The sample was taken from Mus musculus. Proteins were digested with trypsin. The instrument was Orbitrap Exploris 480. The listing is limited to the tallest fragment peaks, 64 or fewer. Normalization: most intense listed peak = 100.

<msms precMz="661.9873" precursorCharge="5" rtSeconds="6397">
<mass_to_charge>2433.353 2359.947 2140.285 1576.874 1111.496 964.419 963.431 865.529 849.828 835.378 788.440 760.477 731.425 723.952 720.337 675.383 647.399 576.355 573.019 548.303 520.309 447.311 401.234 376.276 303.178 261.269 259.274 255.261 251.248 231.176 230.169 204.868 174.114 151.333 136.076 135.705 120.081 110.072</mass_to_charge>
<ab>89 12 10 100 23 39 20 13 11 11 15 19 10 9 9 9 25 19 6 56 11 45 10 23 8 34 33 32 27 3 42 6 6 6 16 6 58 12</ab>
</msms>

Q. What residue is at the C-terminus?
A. Residue: lysine (K).

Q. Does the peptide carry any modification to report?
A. Yes: a TMT 6/10/11-plex tag on the N-terminus, a TMT 6/10/11-plex tag on K8, a TMT 6/10/11-plex tag on K15 and a TMT 6/10/11-plex tag on K22.

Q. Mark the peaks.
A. 376.276 (y1), 447.311 (y2), 576.355 (y3), 647.399 (y4), 760.477 (y5), 723.952 (y9^2), 865.529 (y12^2), 401.234 (b2), 548.303 (b3), 731.425 (b9^2), 1576.874 (b10), 2433.353 (b16), 520.309 (a3), 120.081 (immonium F), 230.169 (cleaved tag)

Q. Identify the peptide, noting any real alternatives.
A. {"[+229.1629]-NGFIQSLK[+229.1629]DDPSVSK[+229.1629]EILAEAK[+229.1629]": 0.99}